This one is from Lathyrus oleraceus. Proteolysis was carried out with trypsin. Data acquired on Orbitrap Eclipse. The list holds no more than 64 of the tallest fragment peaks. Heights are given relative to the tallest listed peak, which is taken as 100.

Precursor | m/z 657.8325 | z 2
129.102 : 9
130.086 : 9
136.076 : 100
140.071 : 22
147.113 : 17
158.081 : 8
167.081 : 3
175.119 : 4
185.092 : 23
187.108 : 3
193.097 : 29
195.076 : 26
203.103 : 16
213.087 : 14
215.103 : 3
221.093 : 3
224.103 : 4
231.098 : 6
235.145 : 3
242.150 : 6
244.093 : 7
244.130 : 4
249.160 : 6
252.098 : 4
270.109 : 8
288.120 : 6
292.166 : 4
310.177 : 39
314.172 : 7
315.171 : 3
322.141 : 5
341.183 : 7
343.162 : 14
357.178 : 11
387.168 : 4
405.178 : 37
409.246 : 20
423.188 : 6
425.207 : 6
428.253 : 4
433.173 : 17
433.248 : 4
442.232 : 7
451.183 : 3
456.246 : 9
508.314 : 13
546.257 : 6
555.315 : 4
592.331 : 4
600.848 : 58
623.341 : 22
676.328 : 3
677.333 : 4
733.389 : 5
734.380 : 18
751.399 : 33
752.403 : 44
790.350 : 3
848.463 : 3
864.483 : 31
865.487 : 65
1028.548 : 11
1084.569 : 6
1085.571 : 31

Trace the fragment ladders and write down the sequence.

Precursor record: m/z 657.8325 | charge 2+ | neutral mass 1313.650 Da.

From the C-terminus, the y series, with water plus one proton (19.018) as its origin:
y1 147.113: +128.095 = K
y2 310.177: +163.064 = Y
y3 409.246: +99.069 = V
y4 508.314: +99.068 = V
y5 623.341: +115.027 = D
y6 751.399: +128.058 = Q
y7 864.483: +113.084 = L/I
y9 1084.569: +220.086 = possibly G + Y
Interval from the last y ion to the full peptide (MH+): 230.09 = possibly E + T

b ions, from the N-terminus, starting at a proton (1.007):
b2 231.098: +230.091 = possibly E + T, or M + V
b3 288.120: +57.022 = G
b4 451.183: +163.063 = Y

The steps fix [gap 230.091]GYLQDVVYK, where a mass stands for residues that they leave open. L stands for leucine or isoleucine, which have the same mass.

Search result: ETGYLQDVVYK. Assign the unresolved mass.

Gap 230.091 -> ET (230.090)
Calculated mass 1313.650 Da; observed 1313.650 Da.

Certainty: secure
Marked peaks:
147.113 y1
310.177 y2
409.246 y3
508.314 y4
623.341 y5
751.399 y6
864.483 y7
1084.569 y9
231.098 b2
288.120 b3
451.183 b4
129.102 y1-H2O
130.086 y1-NH3
292.166 y2-H2O
733.389 y6-H2O
734.380 y6-NH3
213.087 b2-H2O
270.109 b3-H2O
433.173 b4-H2O
546.257 b5-H2O
203.103 a2
423.188 a4
187.108 int. DV-CO
193.097 int. GY-CO
215.103 int. DV
221.093 int. GY
242.150 int. LQ
244.093 int. QD
314.172 int. DVV
322.141 int. TGY
343.162 int. QDV
357.178 int. LQD
442.232 int. QDVV
456.246 int. LQDV
136.076 Y immonium